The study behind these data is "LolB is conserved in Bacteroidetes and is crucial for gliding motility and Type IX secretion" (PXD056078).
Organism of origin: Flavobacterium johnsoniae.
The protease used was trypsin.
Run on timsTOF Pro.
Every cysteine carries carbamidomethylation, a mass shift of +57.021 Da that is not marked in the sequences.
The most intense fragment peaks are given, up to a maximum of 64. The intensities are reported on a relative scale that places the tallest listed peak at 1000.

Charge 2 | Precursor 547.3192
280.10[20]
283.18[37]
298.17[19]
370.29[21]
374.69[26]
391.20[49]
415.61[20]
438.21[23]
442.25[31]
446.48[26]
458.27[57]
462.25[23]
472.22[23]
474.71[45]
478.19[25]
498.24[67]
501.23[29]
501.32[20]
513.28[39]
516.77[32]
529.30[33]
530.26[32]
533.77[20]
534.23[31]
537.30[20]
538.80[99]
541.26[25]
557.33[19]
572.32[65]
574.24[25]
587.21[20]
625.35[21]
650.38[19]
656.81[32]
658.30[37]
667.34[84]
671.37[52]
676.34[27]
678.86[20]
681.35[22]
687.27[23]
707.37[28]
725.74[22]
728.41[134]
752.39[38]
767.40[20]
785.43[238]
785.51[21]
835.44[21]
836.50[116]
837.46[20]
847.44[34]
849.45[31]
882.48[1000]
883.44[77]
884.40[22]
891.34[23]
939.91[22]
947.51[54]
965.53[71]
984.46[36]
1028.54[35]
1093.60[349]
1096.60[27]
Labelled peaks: y4 = 537.30; prec-NH3(2+) = 538.80; b5 = 557.33; y5 = 650.38; b6 = 671.37; y7 = 836.50; b8 = 947.51; y8 = 965.53
Ranking:
#1 KESVINYIK [90%]
Modified residues: none
Calculated mass: 1092.6179 Da
Explained intensity: 12%
Cleavages seen: 6 of 8
Observed mass: 1092.624 Da
Order not shown by the fragments: S3-V4, Y7-I8
Likely co-fragmented peptide: VIPGGVNSPVR [z=2] - y4 = 458.27; y5 = 572.32; y7 = 728.41; y8 = 785.43; y9 = 882.48